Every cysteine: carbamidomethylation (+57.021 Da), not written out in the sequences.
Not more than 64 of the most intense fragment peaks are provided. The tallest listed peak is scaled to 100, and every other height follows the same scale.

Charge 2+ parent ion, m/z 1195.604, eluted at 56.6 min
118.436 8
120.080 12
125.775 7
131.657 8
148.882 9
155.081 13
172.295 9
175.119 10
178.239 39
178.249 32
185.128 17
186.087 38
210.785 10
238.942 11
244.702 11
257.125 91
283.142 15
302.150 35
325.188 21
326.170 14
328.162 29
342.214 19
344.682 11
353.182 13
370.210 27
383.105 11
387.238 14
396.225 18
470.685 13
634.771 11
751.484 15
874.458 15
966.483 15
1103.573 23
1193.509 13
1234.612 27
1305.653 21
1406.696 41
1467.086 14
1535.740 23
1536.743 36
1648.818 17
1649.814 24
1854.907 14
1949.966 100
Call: no confident match

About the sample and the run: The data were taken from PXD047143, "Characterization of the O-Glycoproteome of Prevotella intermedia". The sample originates from Prevotella intermedia ATCC 25611 = DSM 20706. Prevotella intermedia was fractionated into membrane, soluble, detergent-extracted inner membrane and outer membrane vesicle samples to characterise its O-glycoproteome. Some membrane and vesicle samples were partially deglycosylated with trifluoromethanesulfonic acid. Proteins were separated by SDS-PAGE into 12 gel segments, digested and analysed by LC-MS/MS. The sample: strain: ATCC 25611. enzyme=trypsin. Instrument: Orbitrap Fusion Lumos (fragmentation by HCD).